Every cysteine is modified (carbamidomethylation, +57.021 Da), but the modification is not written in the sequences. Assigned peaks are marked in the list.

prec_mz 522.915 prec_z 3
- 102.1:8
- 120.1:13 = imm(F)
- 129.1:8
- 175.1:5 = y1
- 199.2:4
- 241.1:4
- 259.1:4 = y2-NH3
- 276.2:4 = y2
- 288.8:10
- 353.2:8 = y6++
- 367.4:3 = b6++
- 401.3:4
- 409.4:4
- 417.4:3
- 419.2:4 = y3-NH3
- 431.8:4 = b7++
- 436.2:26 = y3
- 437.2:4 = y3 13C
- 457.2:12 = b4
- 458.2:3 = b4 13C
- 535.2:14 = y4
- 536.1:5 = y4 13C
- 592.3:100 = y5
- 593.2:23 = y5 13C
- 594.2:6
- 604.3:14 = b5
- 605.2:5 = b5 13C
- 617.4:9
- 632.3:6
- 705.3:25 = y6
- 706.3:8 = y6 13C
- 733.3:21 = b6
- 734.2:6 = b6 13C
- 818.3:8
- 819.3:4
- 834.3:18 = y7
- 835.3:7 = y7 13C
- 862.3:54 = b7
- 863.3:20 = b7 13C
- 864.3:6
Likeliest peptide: GRQDFEELGVCTR
ID confidence: confident
Modified residues: only the fixed ones
Elemental formula: C64H103N21O23S
Calculated monoisotopic mass: 1565.7256 Da
From protein: Piwi-like protein 4 (Piwil4, Q8CGT6)
Location: 71-83
Taxon: Mus musculus
Precursor neutral mass: 1565.723 Da

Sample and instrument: Sampled organism(s): Mus musculus. Experimental condition: material: foetal testis; time: embryonic day 16.5; genotype: Spocd1 HA-tagged (Spocd1HA/+); treatment: benzonase; extract: anti-HA immunoprecipitation. The protease here was trypsin. Instrument and fragmentation method: Orbitrap Fusion Lumos, HCD. Fragment masses are of low resolution, good to about 0.5 m/z.